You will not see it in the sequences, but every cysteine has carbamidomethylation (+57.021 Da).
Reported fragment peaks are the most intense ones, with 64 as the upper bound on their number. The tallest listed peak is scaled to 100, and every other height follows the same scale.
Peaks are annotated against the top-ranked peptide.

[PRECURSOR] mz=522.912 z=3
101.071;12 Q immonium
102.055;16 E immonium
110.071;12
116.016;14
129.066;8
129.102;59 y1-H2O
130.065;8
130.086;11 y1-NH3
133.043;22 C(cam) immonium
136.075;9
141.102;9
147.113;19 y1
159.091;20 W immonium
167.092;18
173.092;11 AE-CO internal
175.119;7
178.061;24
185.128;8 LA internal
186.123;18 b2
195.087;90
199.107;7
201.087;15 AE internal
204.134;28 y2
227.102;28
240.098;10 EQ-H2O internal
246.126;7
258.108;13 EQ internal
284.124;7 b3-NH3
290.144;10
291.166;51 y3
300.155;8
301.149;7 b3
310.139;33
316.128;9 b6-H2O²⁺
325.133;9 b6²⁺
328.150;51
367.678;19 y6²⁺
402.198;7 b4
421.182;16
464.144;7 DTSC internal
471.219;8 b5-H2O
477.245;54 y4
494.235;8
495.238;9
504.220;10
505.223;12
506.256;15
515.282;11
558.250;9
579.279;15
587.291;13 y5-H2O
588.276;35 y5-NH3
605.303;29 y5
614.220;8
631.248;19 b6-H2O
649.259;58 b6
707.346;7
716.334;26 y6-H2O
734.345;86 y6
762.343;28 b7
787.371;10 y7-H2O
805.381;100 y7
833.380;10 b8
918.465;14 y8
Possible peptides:
* GKDTSCLAEQWSGK (confidence 99%)
PTMs: only the fixed ones | Elemental formula: C65H103N19O24S | Matched intensity: 65% | Backbone bonds with an ion: 11 of 13 | Measured neutral mass: 1565.714 Da

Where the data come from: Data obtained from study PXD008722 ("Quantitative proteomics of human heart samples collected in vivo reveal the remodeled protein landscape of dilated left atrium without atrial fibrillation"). In terms of species, the sample is from Homo sapiens. Recorded for this sample: material: right atrium biopsy; clinical group: mitral valve regurgitation; fraction: 3. Enzyme: trypsin. Acquisition: HCD on Q Exactive.